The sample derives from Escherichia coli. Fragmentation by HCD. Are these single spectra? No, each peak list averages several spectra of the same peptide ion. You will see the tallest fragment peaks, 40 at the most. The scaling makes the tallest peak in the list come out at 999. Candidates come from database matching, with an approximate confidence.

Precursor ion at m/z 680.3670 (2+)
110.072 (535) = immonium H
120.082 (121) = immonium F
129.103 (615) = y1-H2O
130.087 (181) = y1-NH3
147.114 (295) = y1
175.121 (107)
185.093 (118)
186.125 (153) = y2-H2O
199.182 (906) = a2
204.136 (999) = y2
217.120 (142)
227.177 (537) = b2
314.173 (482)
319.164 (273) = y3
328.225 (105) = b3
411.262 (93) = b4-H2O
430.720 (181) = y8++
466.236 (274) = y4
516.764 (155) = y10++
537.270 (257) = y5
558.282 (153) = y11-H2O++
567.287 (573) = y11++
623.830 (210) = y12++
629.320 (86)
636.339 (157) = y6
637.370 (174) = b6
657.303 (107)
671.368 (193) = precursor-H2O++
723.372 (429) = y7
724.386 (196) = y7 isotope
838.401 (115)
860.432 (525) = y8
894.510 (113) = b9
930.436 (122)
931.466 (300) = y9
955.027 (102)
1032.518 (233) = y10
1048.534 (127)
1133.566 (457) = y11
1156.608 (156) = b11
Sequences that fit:
1) LLTTAHSVAFDGK, confident, 99%
Chemical formula: C61H98N16O19; Monoisotopic mass: 1358.7194 Da; Order taken from the database: none